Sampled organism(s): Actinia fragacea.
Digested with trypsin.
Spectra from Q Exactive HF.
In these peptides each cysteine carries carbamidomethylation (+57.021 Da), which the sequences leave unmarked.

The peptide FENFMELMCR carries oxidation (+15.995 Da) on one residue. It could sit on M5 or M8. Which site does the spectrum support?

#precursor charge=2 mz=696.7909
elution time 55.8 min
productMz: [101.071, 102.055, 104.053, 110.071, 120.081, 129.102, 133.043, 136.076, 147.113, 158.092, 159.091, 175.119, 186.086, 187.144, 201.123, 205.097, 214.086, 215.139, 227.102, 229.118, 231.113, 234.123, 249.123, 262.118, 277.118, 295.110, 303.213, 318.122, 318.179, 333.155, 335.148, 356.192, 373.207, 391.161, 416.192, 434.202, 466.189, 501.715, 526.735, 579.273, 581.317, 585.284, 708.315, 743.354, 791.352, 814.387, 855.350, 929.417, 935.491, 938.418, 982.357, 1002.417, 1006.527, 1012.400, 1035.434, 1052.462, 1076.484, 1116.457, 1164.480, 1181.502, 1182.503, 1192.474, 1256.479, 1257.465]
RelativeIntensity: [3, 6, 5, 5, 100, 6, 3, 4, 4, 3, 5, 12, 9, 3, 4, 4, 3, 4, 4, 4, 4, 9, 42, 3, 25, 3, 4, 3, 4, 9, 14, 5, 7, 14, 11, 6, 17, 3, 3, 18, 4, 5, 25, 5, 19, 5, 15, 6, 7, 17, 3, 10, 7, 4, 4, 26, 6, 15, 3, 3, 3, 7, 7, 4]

There is a fit between y3 at 466.189, y4 at 579.273 and y5 at 708.315 and M5, and none between y3 at 466.189, y4 at 579.273 and y5 at 708.315 and M8. M5 carries the modification: FENFM[+15.9949]ELMCR.

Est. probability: 99%
Annotated peaks:
y1 +R	175.12
y2 +C	335.15
y3 +M	466.19
y4 +L	579.27
y5 +E	708.32
y6 +M[+15.9949]	855.35
y7 +F	1002.42
y7²⁺	501.72
y8 +N	1116.46
b2 +FE	277.12
b3 +N	391.16
y1-NH3	158.09
y2-NH3	318.12
y6-CH4SO	791.35
y7-CH4SO	938.42
y8-CH4SO	1052.46
y9-CH4SO	1181.50
a2	249.12
internal NF-CO	234.12
internal NF	262.12
internal FM[+15.9949]	295.11
Imm-E	102.06
Imm-M	104.05
Imm-F	120.08
Imm-C(cam)	133.04
y9-CH4SO M+1	1182.50